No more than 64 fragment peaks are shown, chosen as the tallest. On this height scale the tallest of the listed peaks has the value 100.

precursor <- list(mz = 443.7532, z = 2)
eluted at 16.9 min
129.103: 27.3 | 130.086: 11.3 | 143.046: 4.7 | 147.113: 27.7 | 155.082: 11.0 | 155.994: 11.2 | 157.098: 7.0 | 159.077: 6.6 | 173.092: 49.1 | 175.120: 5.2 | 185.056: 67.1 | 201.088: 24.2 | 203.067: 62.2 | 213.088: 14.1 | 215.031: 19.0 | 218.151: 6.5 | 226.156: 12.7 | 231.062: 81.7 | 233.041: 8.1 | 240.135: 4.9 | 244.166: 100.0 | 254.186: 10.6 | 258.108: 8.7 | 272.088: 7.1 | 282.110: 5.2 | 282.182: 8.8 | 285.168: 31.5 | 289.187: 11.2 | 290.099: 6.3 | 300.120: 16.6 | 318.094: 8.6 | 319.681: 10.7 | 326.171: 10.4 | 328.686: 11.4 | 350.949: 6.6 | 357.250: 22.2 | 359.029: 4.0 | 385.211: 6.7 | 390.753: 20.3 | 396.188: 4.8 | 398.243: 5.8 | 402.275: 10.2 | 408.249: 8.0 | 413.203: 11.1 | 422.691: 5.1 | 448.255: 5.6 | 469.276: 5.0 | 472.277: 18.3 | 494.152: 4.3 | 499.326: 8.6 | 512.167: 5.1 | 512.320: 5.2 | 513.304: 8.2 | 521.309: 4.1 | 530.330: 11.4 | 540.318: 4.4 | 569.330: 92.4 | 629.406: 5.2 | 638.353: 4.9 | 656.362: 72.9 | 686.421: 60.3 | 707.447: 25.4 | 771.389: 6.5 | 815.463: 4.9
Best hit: AQ(deam)GVQLAAK (prob. 0.99)
PTMs: deamidation on Q2
Formula: C38H67N11O13
Calculated mass: 885.4920 Da
Mass error: -0.2 ppm
Matched intensity: 23%
Identified fragments: 147.113 -> y(1) | 218.151 -> y(2) | 289.187 -> y(3) | 402.275 -> y(4) | 530.330 -> y(5) | 629.406 -> y(6) | 686.421 -> y(7) | 815.463 -> y(8) | 201.088 -> b(2) | 258.108 -> b(3) | 129.103 -> y(1)-H2O | 130.086 -> y(1)-NH3 | 513.304 -> y(5)-NH3 | 173.092 -> a(2) | 398.243 -> internal GVQL

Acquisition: For digestion, trypsin was used. Which instrument and fragmentation? LTQ Orbitrap Elite and HCD.